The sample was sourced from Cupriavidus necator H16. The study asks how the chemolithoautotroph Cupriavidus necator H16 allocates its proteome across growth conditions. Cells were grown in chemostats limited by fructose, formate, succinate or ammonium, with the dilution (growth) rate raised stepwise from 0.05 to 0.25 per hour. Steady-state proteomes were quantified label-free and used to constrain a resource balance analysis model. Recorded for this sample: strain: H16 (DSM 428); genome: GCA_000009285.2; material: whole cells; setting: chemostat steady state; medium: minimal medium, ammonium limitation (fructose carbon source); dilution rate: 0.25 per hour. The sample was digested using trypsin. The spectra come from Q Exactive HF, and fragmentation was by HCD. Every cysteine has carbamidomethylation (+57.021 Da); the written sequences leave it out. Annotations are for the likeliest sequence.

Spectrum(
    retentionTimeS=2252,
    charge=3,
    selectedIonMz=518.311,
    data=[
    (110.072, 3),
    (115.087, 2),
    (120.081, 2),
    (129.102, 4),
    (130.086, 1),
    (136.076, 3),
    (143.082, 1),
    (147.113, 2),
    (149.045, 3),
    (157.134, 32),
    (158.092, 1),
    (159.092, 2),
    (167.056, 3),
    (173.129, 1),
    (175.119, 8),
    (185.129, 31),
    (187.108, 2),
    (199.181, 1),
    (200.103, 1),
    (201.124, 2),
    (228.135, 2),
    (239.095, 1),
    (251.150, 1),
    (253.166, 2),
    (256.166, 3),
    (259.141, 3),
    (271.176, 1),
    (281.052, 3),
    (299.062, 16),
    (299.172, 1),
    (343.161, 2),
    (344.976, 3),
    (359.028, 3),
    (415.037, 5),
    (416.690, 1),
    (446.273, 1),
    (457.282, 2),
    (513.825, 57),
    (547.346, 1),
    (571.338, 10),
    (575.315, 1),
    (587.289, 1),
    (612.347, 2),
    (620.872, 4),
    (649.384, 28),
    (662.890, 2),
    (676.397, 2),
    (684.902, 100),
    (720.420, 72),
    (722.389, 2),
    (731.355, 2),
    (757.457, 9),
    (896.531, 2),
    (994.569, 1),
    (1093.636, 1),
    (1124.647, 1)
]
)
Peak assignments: {"175.119": "y1 +R", "446.273": "y4 +AVT", "757.457": "y7 +PTI", "457.282": "y8^2 +R", "513.825": "y9^2 +I", "571.338": "y10^2 +D", "620.872": "y11^2 +V", "649.384": "y12^2 +G", "684.902": "y13^2 +A", "720.420": "y14^2 +A", "185.129": "b2 +IA", "256.166": "b3 +A", "994.569": "b10", "158.092": "y1-NH3", "259.141": "y2-NH3", "271.176": "y5-H2O^2", "896.531": "y8-NH3", "1124.647": "y10-NH3", "157.134": "a2", "115.087": "internal AA-CO", "143.082": "internal AA", "173.129": "internal VT-CO", "200.103": "internal AAG", "201.124": "internal VT", "228.135": "internal AGV", "299.172": "internal AAGV", "343.161": "internal AGVD"}
Interpretation: IAAGVDIRPTIAVTR (99%)
Modified residues: none | Calculated mass: 1551.9097 Da | Bond coverage: 11 of 14 | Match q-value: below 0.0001 | Source protein: GTP cyclohydrolase (H16_B1597, Q0K0U2) | Organism: Cupriavidus necator